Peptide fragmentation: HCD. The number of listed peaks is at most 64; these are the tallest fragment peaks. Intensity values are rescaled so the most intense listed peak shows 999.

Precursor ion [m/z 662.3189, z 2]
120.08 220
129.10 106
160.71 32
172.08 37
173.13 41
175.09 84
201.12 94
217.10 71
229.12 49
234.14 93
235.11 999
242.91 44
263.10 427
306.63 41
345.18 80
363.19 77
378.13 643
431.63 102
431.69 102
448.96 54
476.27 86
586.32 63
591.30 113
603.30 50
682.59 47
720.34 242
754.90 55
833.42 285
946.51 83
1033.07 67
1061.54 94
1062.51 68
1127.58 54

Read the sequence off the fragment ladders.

Precursor m/z 662.3189 at 2+ works out to 1322.623 Da neutral mass.

Reading from the C-terminal end, the y series starts at water plus a proton (19.018):
y2 234.14: +215.12 = a gap consistent with K + S
y3 363.19: +129.05 = E
y4 476.27: +113.08 = L/I
y5 591.30: +115.03 = D
y6 720.34: +129.04 = E
y7 833.42: +113.08 = L/I
y8 946.51: +113.09 = L/I
y9 1061.54: +115.03 = D
From the last y ion to the whole peptide (MH+): 262.09 = a gap consistent with D + F, or M + M

Beginning at a proton (1.007), read the b ions from the N-terminus:
b2 263.10: +262.09 = a gap consistent with D + F, or M + M
b3 378.13: +115.03 = D

Together the steps give <gap 262.09>DLLEDLE<gap 215.12>, with each open stretch written as its mass. Leu and Ile weigh the same, so both are written L.

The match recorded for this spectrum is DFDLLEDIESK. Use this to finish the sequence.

262.09 = DF (calculated 262.095)
215.12 = SK (calculated 215.127)
Total: 1322.624 Da calculated, 1322.623 Da from the precursor.

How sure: high, 99%
Peaks accounted for:
120.08 → immonium F
129.10 → y1-H2O
201.12 → DL-CO internal
229.12 → DL internal
234.14 → y2
235.11 → a2
263.10 → b2
345.18 → y3-H2O
363.19 → y3
378.13 → b3
476.27 → y4
591.30 → y5
720.34 → y6
833.42 → y7
946.51 → y8
1061.54 → y9